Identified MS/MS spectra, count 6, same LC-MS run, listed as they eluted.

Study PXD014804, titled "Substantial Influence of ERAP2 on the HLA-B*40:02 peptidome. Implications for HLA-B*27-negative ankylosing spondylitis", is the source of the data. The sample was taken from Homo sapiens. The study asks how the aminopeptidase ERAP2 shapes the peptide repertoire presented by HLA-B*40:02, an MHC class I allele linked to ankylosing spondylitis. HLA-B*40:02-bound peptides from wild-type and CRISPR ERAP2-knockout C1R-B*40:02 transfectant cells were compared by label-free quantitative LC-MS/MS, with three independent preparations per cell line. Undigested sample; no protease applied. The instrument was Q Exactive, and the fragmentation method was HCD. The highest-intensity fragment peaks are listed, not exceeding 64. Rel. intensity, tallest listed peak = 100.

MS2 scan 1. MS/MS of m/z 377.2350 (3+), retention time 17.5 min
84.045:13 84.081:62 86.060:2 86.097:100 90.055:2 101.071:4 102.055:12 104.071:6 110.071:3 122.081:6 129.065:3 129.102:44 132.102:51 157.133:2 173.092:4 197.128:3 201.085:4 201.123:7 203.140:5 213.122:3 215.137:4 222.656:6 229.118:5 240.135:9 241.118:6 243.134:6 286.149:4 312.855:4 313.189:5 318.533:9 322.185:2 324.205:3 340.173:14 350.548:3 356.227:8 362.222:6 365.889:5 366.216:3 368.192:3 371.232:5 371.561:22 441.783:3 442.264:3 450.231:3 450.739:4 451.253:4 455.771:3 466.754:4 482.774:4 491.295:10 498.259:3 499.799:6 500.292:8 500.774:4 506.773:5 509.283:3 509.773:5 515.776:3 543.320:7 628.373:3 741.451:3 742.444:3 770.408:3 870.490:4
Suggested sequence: KEIAKKTQAL (probable)
Cleavages seen: 4 of 9
Fragment matches:
132.102  y1
203.140  y2
371.232  b3
442.264  b4
499.799  b9(2+)
313.189  y3-18
543.320  y5-17
741.451  y7-18
742.444  y7-17
240.135  b2-18
241.118  b2-17
213.122  b4-17(2+)
455.771  b8-17(2+)
491.295  b9-17(2+)
371.561  precursor-17(3+)
215.137  internal EI-28
243.134  internal EI
84.045  imm. E-18
84.081  imm. K-17
86.097  imm. L/I
101.071  imm. Q
102.055  imm. E

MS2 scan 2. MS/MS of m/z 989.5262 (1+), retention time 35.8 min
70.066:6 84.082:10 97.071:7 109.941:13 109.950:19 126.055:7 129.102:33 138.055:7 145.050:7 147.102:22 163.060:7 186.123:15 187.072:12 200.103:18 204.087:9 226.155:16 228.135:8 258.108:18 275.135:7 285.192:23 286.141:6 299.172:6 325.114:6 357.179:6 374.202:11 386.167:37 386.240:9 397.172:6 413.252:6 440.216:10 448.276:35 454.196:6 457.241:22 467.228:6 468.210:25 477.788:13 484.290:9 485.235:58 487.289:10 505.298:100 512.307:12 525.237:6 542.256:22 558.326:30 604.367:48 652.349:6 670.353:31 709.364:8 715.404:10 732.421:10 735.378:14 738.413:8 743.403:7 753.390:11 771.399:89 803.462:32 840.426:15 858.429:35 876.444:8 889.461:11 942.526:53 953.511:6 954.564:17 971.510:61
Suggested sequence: GEAQVGKTSL (confident)
Cleavages seen: 8 of 9
Fragment matches:
448.276  y4
505.298  y5
604.367  y6
732.421  y7
803.462  y8
187.072  b2
258.108  b3
386.167  b4
485.235  b5
542.256  b6
670.353  b7
771.399  b8
858.429  b9
487.289  y5-18
715.404  y7-17
467.228  b5-18
468.210  b5-17
753.390  b8-18
840.426  b9-18
457.241  a5
743.403  a8
971.510  precursor-18
186.123  internal GK
200.103  internal AQ
228.135  internal QV
285.192  internal VGK
299.172  internal AQV
374.202  internal GKTS
386.240  internal VGKT
413.252  internal QVGK
84.082  imm. K-17

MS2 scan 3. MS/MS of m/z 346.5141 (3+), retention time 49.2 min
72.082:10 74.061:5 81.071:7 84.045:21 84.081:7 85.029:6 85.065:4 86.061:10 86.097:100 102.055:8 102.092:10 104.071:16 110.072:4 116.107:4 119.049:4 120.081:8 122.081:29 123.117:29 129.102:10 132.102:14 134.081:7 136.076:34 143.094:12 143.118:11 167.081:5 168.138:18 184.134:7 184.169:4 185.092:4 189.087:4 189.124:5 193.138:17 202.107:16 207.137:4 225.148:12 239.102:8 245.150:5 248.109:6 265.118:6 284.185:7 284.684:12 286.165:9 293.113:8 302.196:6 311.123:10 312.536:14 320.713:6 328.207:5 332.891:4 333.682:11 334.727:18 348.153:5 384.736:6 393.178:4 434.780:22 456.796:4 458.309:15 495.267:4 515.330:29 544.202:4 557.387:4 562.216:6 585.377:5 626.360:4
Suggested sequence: YETEGIRGL (confident)
Cleavages seen: 5 of 8
Fragment matches:
132.102  y1
189.124  y2
458.309  y4
515.330  y5
293.113  b2
626.360  y6-18
562.216  b5-18
265.118  a2
74.061  imm. T
84.045  imm. E-18
86.097  imm. L/I
102.055  imm. E
136.076  imm. Y

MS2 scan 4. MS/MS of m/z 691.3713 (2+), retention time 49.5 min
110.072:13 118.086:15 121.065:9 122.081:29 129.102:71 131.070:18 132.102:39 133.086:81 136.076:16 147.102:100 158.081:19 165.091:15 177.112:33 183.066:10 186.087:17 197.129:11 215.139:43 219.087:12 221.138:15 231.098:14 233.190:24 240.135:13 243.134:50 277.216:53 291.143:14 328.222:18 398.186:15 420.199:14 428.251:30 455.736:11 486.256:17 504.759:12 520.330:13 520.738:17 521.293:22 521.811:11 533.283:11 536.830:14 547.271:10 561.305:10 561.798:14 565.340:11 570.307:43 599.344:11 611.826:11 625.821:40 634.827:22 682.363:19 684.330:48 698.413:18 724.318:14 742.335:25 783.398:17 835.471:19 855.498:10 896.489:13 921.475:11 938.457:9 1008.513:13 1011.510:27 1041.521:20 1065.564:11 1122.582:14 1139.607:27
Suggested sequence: IEKDLVHTEGQL (confident)
Cleavages seen: 10 of 11
Fragment matches:
132.102  y1
547.271  y5
684.330  y6
783.398  y7
896.489  y8
1011.510  y9
1139.607  y10
570.307  y10(2+)
634.827  y11(2+)
243.134  b2
486.256  b4
599.344  b5
698.413  b6
835.471  b7
1065.564  b9
533.283  b9(2+)
1122.582  b10
561.798  b10(2+)
625.821  b11(2+)
561.305  y10-18(2+)
215.139  a2
682.363  precursor-18(2+)
110.072  imm. H

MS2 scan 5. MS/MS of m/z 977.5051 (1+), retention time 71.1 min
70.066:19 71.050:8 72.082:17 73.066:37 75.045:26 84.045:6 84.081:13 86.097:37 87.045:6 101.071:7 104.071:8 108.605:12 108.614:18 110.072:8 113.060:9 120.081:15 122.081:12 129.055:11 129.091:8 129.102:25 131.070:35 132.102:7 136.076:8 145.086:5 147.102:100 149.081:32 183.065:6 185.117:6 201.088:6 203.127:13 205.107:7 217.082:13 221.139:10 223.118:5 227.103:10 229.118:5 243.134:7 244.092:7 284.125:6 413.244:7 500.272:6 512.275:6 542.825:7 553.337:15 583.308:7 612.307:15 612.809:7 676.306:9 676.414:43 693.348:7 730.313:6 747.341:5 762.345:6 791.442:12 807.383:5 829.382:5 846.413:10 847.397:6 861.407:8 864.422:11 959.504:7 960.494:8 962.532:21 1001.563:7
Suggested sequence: GEDAFRAVL (confident)
Cleavages seen: 5 of 8
Fragment matches:
132.102  y1
676.414  y6
791.442  y7
676.306  b6
747.341  b7
846.413  b8
730.313  b7-17
829.382  b8-17
959.504  precursor-18
72.082  imm. V
84.045  imm. E-18
86.097  imm. L/I
120.081  imm. F

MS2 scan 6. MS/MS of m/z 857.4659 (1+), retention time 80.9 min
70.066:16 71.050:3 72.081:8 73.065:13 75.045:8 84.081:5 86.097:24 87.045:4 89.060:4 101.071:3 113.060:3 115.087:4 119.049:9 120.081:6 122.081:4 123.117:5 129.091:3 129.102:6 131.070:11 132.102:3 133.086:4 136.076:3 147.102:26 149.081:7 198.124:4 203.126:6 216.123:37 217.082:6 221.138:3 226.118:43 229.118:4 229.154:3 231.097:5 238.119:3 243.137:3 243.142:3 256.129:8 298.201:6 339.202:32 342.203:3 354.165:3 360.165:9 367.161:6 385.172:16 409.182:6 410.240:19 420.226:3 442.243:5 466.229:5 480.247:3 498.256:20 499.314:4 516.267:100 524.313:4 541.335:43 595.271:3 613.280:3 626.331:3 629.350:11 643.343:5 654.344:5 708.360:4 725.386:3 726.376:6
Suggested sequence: IDLPGTEL (probable)
Cleavages seen: 3 of 7
Fragment matches:
132.102  y1
516.267  y5
629.350  y6
229.118  b2
342.203  b3
498.256  y5-18
708.360  b7-18
238.119  internal PGT-18
256.129  internal PGT
385.172  internal PGTE
70.066  imm. P
86.097  imm. L/I